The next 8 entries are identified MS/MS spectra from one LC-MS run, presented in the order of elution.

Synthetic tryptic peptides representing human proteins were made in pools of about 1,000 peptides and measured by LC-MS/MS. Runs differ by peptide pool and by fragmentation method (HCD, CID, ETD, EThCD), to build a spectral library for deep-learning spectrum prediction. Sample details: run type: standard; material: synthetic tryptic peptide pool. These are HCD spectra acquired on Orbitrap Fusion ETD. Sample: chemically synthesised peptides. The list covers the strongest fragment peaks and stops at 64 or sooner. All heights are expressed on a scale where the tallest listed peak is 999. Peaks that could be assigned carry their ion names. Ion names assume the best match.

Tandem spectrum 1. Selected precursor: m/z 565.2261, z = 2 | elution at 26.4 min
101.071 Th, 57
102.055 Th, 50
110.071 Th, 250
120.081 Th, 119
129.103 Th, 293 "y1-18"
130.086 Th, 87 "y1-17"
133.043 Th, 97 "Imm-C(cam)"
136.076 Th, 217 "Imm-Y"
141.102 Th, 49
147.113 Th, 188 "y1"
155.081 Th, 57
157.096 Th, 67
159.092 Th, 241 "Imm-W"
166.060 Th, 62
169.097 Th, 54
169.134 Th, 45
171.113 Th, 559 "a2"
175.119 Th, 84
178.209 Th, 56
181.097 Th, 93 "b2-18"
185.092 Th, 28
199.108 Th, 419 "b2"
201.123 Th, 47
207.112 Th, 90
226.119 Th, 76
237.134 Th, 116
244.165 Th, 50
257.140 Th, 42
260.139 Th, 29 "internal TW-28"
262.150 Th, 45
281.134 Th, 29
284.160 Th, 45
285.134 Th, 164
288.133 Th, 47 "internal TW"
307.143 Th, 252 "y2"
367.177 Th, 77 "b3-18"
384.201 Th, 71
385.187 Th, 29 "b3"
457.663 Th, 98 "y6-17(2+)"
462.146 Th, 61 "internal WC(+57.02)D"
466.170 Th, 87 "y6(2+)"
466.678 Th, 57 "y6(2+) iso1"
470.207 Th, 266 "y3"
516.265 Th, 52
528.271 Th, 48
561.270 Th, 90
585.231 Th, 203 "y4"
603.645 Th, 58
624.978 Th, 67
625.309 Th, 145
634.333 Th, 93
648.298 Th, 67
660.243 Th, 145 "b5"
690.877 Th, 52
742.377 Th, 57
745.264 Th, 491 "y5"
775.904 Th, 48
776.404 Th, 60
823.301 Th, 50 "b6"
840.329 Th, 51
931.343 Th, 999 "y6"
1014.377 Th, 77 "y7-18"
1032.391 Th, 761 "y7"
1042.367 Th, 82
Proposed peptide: PTWC(+57.02)DYC(+57.02)K
Match probability: 0.99
Lower-ranked matches: none found

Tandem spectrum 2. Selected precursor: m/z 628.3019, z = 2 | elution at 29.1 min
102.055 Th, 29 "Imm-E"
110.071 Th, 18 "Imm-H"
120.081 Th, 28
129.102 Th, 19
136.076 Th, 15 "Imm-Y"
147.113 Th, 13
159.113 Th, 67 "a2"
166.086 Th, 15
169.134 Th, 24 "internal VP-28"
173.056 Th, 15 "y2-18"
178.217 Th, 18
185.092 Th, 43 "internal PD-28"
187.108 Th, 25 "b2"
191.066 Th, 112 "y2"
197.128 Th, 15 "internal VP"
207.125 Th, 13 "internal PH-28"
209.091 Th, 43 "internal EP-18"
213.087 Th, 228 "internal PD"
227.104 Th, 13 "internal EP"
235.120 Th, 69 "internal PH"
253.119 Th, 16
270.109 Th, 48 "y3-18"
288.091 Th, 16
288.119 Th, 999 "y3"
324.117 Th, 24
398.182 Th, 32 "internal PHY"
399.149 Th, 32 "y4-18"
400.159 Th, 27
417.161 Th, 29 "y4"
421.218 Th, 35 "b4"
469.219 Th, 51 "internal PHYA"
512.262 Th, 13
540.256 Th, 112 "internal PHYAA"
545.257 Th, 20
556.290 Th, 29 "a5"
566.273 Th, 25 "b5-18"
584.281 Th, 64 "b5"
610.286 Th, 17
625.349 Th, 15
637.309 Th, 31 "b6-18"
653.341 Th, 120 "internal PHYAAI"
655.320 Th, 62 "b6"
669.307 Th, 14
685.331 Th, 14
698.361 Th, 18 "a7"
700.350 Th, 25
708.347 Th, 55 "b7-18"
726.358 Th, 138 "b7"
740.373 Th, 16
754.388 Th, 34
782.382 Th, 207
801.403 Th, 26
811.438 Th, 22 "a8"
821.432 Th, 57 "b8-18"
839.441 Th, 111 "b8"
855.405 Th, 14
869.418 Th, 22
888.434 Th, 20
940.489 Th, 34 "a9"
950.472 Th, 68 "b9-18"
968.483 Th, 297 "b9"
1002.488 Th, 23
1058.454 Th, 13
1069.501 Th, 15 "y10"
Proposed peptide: SVPHYAAIEPDG
Match probability: 0.99
Lower-ranked matches: none found

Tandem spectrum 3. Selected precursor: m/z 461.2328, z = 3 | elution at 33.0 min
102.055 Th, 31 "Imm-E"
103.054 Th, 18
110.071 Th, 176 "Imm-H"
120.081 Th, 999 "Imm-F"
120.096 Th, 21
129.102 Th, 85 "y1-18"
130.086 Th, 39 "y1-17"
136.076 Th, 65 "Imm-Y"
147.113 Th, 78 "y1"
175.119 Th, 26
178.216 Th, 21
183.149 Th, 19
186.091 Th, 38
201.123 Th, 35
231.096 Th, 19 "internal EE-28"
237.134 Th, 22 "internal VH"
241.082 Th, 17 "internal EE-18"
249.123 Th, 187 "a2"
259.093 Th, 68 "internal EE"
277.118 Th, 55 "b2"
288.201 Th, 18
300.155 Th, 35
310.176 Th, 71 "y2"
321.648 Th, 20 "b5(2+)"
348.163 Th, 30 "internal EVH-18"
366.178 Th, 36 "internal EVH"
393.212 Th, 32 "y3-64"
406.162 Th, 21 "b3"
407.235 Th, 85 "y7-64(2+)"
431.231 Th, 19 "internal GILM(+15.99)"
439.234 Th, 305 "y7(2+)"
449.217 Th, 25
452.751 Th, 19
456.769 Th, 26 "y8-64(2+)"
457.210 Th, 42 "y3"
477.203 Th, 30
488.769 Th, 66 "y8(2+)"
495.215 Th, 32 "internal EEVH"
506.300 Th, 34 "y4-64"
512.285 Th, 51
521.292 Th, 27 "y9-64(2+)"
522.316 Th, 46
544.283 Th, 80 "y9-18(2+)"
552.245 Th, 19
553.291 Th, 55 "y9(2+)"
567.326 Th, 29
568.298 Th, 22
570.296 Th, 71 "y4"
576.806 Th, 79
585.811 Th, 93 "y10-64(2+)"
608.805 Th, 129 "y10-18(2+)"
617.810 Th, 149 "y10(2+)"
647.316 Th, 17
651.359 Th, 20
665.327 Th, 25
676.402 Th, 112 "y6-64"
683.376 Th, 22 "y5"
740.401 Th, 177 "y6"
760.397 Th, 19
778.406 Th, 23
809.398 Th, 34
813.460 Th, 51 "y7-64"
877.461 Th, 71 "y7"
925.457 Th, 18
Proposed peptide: FEEVHGILM(+15.99)YK
Match probability: 0.99
Lower-ranked matches: none found

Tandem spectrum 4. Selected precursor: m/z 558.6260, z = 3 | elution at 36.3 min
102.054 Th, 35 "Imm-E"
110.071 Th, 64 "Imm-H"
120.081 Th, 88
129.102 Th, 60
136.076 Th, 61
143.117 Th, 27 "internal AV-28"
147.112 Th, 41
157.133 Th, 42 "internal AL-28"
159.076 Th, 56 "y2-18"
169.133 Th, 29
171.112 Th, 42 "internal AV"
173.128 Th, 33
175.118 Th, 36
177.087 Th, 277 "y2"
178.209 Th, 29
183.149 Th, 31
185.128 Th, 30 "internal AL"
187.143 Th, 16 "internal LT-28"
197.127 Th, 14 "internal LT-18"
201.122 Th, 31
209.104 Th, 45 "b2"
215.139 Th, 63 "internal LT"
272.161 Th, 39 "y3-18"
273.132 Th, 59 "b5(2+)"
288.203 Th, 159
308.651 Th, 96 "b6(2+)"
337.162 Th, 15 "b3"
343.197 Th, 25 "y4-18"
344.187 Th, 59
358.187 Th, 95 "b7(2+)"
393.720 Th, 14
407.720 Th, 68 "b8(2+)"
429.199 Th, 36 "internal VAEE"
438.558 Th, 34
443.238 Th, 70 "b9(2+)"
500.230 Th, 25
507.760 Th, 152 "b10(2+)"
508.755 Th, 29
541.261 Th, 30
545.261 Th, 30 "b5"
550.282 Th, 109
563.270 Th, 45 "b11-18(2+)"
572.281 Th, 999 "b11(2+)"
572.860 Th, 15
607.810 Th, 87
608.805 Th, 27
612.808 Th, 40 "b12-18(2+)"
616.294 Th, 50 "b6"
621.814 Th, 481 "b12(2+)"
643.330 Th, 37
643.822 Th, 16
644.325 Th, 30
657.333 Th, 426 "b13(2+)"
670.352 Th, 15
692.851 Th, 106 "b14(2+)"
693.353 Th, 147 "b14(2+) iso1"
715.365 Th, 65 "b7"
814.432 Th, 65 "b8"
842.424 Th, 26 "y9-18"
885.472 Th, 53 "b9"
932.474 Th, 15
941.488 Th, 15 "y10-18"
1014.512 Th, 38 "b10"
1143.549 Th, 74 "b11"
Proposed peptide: AHQAHAVVAEEVAALTG
Match probability: 0.99
Lower-ranked matches: none found

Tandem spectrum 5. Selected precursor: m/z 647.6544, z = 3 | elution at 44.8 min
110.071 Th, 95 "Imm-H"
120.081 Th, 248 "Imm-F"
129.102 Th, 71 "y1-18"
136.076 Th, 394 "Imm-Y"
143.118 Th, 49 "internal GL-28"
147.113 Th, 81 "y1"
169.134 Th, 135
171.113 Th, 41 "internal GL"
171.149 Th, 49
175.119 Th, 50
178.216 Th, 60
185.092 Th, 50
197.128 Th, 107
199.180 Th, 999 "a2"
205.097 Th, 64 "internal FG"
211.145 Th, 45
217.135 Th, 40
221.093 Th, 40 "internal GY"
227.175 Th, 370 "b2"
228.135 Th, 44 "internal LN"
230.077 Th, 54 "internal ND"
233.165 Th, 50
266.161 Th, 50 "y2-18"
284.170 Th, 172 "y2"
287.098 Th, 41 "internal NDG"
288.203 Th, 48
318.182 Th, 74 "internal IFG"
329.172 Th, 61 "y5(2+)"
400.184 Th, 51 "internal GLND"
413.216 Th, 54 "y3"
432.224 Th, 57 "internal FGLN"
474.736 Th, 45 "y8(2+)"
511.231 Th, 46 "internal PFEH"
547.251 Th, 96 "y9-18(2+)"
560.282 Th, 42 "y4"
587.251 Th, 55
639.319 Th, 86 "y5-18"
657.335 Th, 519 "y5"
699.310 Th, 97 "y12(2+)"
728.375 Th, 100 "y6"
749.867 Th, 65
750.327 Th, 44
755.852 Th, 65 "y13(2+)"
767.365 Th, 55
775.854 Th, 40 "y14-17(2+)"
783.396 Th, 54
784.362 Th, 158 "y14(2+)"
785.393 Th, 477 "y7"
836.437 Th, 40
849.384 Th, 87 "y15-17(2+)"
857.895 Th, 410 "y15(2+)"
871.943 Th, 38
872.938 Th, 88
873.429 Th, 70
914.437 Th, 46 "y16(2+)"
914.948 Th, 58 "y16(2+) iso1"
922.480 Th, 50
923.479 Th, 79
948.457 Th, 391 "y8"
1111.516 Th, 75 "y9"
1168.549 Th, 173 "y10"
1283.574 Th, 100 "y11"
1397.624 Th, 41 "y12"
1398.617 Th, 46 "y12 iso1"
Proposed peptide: IIFGLNDGYYGAPFEHK
Match probability: 0.99
Lower-ranked matches: none found

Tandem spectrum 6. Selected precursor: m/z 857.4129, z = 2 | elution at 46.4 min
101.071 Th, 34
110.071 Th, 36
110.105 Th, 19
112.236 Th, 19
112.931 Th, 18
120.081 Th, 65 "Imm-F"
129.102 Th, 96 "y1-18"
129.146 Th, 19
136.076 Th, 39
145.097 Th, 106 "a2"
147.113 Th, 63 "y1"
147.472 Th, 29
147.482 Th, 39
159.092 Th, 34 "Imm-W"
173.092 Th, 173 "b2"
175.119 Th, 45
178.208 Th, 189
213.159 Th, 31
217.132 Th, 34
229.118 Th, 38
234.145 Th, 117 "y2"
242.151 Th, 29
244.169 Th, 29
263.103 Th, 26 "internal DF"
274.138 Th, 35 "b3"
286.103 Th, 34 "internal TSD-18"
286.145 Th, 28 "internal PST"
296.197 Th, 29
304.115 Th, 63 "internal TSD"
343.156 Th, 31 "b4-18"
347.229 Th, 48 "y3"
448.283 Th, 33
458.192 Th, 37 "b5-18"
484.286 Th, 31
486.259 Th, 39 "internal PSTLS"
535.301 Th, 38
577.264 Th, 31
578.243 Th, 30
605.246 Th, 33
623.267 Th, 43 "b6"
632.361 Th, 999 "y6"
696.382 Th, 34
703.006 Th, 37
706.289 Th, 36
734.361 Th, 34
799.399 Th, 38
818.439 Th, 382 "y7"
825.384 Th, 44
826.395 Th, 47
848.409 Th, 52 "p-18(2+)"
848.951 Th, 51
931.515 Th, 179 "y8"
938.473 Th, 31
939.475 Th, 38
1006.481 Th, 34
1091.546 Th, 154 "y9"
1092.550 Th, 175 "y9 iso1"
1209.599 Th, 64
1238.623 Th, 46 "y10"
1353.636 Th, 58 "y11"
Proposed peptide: TATSDFC(+57.02)LWPSTLSK
Match probability: 0.99
Lower-ranked matches: none found

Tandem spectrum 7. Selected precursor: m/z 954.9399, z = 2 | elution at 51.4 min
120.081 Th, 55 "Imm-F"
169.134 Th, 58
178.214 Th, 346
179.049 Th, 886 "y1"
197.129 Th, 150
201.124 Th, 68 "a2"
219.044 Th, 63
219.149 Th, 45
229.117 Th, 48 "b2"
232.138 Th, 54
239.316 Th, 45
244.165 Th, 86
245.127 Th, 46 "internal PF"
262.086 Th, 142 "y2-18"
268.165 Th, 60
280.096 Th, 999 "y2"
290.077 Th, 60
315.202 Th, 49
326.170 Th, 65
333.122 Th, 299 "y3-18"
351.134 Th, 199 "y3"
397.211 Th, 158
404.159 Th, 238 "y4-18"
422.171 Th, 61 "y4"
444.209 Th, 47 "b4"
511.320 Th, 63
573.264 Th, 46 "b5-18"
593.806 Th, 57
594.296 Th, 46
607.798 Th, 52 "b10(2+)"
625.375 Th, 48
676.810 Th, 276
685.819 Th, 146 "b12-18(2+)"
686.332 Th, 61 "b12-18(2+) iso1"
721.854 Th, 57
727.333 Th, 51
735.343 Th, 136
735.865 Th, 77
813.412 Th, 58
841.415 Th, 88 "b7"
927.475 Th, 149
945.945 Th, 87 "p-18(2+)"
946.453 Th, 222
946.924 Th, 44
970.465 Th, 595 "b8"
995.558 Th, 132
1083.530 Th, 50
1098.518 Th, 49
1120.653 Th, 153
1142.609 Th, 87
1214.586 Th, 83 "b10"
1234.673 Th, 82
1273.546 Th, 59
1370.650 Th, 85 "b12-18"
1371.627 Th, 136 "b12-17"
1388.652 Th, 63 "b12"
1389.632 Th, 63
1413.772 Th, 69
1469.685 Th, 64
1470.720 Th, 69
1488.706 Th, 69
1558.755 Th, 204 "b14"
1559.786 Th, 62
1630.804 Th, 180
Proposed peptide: DLNTFLHEPFSSVAATC(+57.02)
Match probability: 0.90
Lower-ranked matches: none found

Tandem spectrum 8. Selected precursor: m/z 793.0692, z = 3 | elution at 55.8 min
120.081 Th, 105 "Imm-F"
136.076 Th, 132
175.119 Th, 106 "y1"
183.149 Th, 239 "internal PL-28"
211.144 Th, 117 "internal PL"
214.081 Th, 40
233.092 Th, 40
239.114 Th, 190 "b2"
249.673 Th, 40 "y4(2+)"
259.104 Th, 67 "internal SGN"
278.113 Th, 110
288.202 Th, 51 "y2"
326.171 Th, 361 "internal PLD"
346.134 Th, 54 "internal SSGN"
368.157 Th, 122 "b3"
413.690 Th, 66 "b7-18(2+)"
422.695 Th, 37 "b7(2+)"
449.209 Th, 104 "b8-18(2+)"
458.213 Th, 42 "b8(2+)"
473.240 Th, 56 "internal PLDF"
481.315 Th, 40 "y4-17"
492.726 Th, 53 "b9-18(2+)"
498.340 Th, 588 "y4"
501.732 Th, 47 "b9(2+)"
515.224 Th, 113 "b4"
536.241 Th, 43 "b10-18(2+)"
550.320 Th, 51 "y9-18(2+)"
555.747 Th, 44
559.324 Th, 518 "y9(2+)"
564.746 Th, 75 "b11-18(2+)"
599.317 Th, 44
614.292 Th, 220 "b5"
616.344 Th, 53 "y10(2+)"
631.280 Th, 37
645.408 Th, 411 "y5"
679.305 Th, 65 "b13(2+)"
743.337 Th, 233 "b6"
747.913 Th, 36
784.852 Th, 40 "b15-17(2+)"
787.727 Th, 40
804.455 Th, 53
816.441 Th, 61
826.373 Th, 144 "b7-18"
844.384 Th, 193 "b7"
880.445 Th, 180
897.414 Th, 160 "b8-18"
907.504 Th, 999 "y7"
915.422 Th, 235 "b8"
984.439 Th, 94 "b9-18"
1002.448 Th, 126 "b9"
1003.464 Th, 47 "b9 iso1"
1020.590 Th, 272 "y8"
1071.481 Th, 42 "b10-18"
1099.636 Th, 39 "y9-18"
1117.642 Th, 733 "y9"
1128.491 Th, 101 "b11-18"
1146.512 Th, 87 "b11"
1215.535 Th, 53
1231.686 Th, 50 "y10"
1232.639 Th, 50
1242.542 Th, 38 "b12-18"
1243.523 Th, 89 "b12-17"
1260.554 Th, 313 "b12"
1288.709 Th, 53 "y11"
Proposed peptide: THEFVETASSGNPLDFFPILR
Match probability: 0.99
Lower-ranked matches: none found